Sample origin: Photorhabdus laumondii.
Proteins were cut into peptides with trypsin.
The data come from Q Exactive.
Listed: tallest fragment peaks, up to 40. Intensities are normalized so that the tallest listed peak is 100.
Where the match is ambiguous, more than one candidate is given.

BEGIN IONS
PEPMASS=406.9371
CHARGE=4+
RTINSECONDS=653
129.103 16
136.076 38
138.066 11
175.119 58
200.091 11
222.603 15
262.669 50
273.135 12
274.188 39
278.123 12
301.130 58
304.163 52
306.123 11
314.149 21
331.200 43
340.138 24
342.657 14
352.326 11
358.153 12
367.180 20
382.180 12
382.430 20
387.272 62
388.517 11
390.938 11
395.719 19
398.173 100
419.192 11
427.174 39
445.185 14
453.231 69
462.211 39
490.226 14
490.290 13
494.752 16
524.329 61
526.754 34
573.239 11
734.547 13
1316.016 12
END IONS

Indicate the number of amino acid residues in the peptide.
Peptide length = 13 residues.

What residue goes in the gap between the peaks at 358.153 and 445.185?
Delta = 87.032; match: serine (S) (residue mass 87.032).

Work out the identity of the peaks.
136.076 [imm. Y], 175.119 [y1], 262.669 [y4^2], 273.135 [a2], 274.188 [y2], 278.123 [b5-18^2], 301.130 [b2], 331.200 [y5^2], 340.138 [b3-18], 358.153 [b3], 387.272 [y3], 390.938 [parent-64^4], 395.719 [y6^2], 427.174 [b4-18], 445.185 [b4], 453.231 [y7^2], 494.752 [y8-64^2], 524.329 [y4], 526.754 [y8^2], 573.239 [b5]

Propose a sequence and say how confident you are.
HYGSQM[Oxidation]DEHHIVR
Est. probability: 99%